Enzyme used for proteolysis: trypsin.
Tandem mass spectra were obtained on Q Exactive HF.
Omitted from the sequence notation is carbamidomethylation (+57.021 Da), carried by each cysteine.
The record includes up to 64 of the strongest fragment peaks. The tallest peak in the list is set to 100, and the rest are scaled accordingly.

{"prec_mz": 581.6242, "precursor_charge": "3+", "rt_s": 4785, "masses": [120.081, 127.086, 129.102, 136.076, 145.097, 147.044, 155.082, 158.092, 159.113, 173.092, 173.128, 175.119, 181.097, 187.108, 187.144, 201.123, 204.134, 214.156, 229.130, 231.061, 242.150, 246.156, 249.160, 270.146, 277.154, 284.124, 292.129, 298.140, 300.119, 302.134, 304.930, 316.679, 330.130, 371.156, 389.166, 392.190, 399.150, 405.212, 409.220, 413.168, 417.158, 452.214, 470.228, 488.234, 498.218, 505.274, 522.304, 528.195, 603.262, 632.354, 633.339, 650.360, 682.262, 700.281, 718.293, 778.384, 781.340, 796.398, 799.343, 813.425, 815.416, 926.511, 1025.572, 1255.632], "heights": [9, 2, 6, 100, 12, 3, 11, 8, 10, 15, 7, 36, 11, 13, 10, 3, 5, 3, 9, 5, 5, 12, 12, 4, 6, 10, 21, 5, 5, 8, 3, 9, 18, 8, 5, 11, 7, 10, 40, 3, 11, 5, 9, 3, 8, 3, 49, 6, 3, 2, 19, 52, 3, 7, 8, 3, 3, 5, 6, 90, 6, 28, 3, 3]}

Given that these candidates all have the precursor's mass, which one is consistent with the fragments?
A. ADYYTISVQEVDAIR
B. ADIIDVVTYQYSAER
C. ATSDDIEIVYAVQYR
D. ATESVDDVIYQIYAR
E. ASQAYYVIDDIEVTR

Candidate D, ATESVDDVIYQIYAR. Matched b and y ions stand at 1 for A, 1 for B, 3 for C, 15 for D and 1 for E.

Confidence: 0.99
Peaks accounted for: {"136.08": "imm(Y)", "145.10": "a2", "155.08": "b2-H2O", "158.09": "y1-NH3", "159.11": "int SV-CO", "173.09": "b2", "175.12": "y1", "187.11": "int SV", "214.16": "int QI-CO", "229.13": "y2-NH3", "231.06": "int DD", "242.15": "int QI", "246.16": "y2", "249.16": "int IY-CO", "277.15": "int IY", "284.12": "b3-H2O", "292.13": "int YQ", "302.13": "b3", "330.13": "int VDD", "371.16": "b4-H2O", "389.17": "b4", "392.19": "y3-NH3", "405.21": "int IYQ", "409.22": "y3", "470.23": "b5-H2O", "488.23": "b5", "505.27": "y4-NH3", "522.30": "y4", "603.26": "b6", "633.34": "y5-NH3", "650.36": "y5", "700.28": "b7-H2O", "718.29": "b7", "796.40": "y6-NH3", "799.34": "b8-H2O", "813.43": "y6", "926.51": "y7", "1025.57": "y8", "1255.63": "y10"}